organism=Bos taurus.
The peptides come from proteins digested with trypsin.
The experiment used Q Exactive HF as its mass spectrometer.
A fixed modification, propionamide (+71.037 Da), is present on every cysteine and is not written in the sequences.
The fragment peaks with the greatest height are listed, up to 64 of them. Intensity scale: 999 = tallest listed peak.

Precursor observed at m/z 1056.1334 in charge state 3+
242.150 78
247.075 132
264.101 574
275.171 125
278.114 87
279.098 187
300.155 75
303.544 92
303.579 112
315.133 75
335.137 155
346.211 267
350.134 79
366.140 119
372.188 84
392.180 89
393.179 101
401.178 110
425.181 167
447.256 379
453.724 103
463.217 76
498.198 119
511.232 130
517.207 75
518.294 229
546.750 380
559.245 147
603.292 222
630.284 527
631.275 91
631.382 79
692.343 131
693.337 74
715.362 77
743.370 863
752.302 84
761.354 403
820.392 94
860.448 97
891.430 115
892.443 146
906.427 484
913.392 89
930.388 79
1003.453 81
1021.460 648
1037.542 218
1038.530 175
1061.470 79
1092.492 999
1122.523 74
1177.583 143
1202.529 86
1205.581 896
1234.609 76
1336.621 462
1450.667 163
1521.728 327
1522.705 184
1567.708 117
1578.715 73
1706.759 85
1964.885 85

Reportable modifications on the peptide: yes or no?
Negative.

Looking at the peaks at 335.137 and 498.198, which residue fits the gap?
Between the peaks lies a gap of 163.061, matching tyrosine (Y), for which the residue mass is 163.063.

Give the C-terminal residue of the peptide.
It is asparagine (N).

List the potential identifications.
REDSAALYDAIMNAGQEEGIDNFGTYAMN
Chance of being right: 99%

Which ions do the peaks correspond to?
* 247.075 = y2-NH3
* 264.101 = y2
* 279.098 = YD internal
* 300.155 = DAI internal
* 335.137 = y3
* 350.134 = YDA internal
* 372.188 = b7++
* 392.180 = LYD internal
* 393.179 = GTYA internal
* 401.178 = b3
* 453.724 = b8++
* 463.217 = ALYD internal
* 498.198 = y4
* 511.232 = b9++
* 546.750 = b10++
* 559.245 = b5
* 603.292 = b11++
* 630.284 = b6
* 743.370 = b7
* 761.354 = b14++
* 906.427 = b8
* 1003.453 = b9-H2O
* 1021.460 = b9
* 1092.492 = b10
* 1177.583 = a11
* 1202.529 = y11
* 1205.581 = b11
* 1336.621 = b12
* 1450.667 = b13
* 1578.715 = b15
* 1706.759 = b16
* 1964.885 = b18

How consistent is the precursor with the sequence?
Error in ppm: +4.0 (calculated m/z 1056.1291).

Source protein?
Dimethylglycine dehydrogenase (DMGDH, F1MDJ6), residues 688 to 716.

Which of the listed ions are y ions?
y2, y3, y4 and y11.